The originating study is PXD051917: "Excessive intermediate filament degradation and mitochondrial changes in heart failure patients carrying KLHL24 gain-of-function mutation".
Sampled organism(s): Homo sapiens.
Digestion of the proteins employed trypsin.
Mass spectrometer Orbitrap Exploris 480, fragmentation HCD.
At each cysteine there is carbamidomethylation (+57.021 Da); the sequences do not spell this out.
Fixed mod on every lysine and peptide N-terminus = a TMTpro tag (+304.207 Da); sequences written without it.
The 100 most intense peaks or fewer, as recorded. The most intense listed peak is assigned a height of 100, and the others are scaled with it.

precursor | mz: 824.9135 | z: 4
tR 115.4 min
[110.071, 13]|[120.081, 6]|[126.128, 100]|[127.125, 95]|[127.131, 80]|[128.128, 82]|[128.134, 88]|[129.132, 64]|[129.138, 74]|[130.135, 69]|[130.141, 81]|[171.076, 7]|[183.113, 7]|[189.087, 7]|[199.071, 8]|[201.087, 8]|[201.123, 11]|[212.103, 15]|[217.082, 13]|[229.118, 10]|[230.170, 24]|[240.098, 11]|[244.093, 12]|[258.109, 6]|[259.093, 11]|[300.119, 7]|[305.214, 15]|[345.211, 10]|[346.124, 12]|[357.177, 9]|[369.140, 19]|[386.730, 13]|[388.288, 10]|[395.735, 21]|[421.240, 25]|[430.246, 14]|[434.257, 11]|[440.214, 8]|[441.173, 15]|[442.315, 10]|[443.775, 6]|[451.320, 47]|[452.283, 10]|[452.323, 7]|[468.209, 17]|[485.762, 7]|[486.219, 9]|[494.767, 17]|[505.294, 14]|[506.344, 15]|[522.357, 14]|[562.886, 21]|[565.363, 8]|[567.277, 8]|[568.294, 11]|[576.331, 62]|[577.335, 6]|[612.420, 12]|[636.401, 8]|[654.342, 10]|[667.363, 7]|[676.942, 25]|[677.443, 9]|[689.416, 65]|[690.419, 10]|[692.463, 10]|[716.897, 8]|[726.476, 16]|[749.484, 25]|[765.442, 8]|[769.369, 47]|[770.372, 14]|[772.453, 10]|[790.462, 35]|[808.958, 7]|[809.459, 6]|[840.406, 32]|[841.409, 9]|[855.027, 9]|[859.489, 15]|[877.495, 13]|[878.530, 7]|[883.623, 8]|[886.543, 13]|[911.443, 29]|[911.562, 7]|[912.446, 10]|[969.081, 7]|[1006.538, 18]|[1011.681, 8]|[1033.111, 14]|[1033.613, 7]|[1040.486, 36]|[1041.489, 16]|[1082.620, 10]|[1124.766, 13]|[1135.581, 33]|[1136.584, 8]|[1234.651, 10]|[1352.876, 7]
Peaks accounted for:
immonium H: 110.07
immonium F: 120.08
tag reporter: 126.13
tag reporter: 127.13
tag reporter: 127.13
tag reporter: 128.13
tag reporter: 128.13
tag reporter: 129.13
tag reporter: 129.14
tag reporter: 130.14
tag reporter: 130.14
internal DAA: 258.11
cleaved tag: 305.21
internal PNND: 441.17
y6++: 443.78
y1: 451.32
b1: 452.28
y1 iso1: 452.32
y2: 522.36
b3: 654.34
y10++: 667.36
y4: 692.46
y11++: 716.90
y5: 749.48
b4: 769.37
b4 iso1: 770.37
y13++: 808.96
y13++ iso1: 809.46
b5: 840.41
b5 iso1: 841.41
y6: 886.54
b6: 911.44
b6 iso1: 912.45
b7: 1040.49
b7 iso1: 1041.49
Best candidate: FSDDAAEPNNDAEALVNGFEHGGLAK, 99%
Modified residues: only the fixed ones | Formula: C131[13C]14H220N34[15N]4O49 | Calculated mass: 3295.6242 Da | Precursor mass error: +0.2 ppm | Share of listed intensity explained: 56% | Backbone bonds with an ion: 14 of 25 | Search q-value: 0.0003 | Organism: Homo sapiens | Residues the ladder does not order: S2-D3, P8-E13, A14-L15, N17-E20, G23-L24
Likely co-fragmented peptide: EAALTSEEVGADLEQVEVLQKK (4+), giving b2 505.29, b3 576.33, b4 689.42, b5 790.46, b6 877.50, y2 883.62, b7 1006.54, y3 1011.68, y4 1124.77, b8 1135.58, b9 1234.65, y6 1352.88